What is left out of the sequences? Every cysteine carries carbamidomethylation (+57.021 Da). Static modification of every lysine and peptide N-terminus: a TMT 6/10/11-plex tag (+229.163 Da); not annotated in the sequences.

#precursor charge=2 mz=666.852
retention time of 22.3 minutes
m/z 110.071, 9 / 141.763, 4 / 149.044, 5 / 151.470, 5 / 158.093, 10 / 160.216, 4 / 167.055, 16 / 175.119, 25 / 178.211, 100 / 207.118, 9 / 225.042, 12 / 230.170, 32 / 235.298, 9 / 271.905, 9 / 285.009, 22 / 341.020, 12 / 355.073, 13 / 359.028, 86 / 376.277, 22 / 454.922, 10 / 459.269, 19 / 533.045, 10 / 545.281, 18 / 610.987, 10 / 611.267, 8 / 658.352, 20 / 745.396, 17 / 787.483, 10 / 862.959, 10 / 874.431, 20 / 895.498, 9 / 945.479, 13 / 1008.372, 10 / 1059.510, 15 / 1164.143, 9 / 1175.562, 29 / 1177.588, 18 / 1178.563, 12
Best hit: GEELSEANVR (near certain)
PTMs: only the fixed ones | Molecular formula: C52[13C]4H94N15[15N]O21 | Calculated mass: 1331.6884 Da | Explained intensity: 28% | Bond coverage: 7 of 9 | Protein's organism: Mus musculus | Measured neutral mass: 1331.689 Da
What each peak is: y1-NH3 at 158.093, y1 at 175.119, cleaved tag at 230.170, y4 at 459.269, b3 at 545.281, b4 at 658.352, b5 at 745.396, b6 at 874.431, b7 at 945.479, b8 at 1059.510

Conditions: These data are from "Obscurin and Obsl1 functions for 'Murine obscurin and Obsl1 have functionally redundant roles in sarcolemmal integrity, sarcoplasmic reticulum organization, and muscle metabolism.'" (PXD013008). Organism(s): Mus musculus. The study asks what unique and redundant roles obscurin and its homolog Obsl1 play in skeletal muscle, using obscurin knockout, muscle-specific Obsl1 knockout and double knockout mice. Tibialis anterior and soleus muscle proteomes were compared between control and knockout genotypes using isobaric labelling with all genotypes multiplexed in one set per muscle. Recorded for this sample: run type: fraction series; material: tibialis anterior muscle. Proteolysis was carried out with trypsin. Measured on LTQ Orbitrap Elite (HCD).